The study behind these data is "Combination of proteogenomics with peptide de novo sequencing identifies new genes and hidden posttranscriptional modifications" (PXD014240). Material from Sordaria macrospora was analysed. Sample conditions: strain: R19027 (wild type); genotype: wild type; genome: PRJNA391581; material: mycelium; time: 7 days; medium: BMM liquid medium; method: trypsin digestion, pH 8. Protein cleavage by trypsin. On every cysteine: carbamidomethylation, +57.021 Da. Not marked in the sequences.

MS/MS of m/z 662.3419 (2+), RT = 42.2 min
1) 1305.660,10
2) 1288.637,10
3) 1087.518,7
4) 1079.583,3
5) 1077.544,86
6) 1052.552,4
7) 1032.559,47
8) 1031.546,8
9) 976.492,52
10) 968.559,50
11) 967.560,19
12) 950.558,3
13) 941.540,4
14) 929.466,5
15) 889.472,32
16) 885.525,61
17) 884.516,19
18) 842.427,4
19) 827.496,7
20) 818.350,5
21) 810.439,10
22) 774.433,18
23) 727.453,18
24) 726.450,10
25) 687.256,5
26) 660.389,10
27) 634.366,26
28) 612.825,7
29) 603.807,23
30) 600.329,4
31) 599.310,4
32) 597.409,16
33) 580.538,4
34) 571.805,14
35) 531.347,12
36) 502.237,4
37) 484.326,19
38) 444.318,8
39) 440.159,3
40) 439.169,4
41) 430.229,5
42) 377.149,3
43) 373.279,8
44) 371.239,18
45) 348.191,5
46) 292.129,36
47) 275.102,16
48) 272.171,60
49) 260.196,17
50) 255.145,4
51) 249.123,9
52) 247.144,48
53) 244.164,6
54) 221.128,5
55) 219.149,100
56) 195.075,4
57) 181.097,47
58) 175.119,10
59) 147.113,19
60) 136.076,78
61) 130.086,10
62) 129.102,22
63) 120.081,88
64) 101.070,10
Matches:
- VFTSDNESAILK - 0.99
Explained intensity: 42%
Cleavages seen: 9 of 11
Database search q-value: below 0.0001
Species: Sordaria macrospora
Order not fixed by the main ion series: V1-F2, S4-D5
Peak identities: 120.08 -> Imm-F | 129.10 -> y1-H2O+ | 130.09 -> y1-NH3+ | 147.11 -> y1+ | 219.15 -> a2+ | 221.13 -> internal FT-CO | 247.14 -> b2+ | 249.12 -> internal FT | 260.20 -> y2+ | 348.19 -> b3+ | 373.28 -> y3+ | 444.32 -> y4+ | 531.35 -> y5+ | 603.81 -> y11-H2O++ | 660.39 -> y6+ | 774.43 -> y7+ | 976.49 -> y9+ | 1077.54 -> y10+
Looks chimeric with: YQM[+15.9949]GTEILVPR, charge 2, m/z 661.84; its peaks: 175.12 -> y1+ | 272.17 -> y2+ | 292.13 -> b2+ | 371.24 -> y3+ | 484.33 -> y4+ | 597.41 -> y5+ | 726.45 -> y6+ | 827.50 -> y7+ | 884.52 -> y8+